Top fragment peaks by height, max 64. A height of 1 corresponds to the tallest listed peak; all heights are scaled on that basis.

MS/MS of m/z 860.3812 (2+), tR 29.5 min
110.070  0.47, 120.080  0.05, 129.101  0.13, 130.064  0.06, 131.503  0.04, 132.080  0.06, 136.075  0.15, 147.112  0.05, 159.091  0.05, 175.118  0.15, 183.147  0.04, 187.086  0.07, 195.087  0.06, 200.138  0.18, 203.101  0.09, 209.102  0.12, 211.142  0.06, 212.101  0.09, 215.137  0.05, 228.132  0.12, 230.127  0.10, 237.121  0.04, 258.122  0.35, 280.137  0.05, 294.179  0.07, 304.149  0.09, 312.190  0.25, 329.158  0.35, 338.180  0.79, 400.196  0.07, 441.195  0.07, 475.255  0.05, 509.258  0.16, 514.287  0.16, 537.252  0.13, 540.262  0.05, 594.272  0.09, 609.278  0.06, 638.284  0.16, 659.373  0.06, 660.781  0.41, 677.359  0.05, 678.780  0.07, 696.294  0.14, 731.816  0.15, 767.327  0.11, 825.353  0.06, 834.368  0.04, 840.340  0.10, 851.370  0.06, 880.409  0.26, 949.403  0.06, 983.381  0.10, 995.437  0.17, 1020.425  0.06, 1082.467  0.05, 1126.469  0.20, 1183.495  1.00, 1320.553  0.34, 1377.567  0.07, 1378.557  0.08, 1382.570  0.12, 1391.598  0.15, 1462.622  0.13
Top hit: AWAAHGMDIEGQDYR, confident
Chemical formula: C74H106N22O24S | Precursor mass error: +0.4 ppm | Explained intensity: 72% | Bond coverage: 11 of 14 | Order taken from the database: A1-W2, G11-D13
Fragment annotation:
110.070  Imm-H
136.075  Imm-Y
159.091  Imm-W
175.118  y1
195.087  int. HG
209.102  int. AH
230.127  a2
258.122  b2
280.137  int. AAH
329.158  b3
338.180  y2
400.196  b4
509.258  a5
537.252  b5
594.272  b6
638.284  y5
660.781  y11²⁺
696.294  y12²⁺
731.816  y13²⁺
767.327  y6
840.340  b8
851.370  precursor-H2O²⁺
880.409  y7
995.437  y8
1082.467  b10
1126.469  y9
1183.495  y10
1320.553  y11
1382.570  b13
1391.598  y12
1462.622  y13

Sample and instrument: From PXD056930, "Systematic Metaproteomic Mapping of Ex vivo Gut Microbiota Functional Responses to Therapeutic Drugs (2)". Conditions of this sample: organism: human gut metagenome; material: feces (ex vivo cultured gut microbiota). Cleaved with trypsin. Acquisition details: instrument Orbitrap Exploris 480, fragmentation HCD.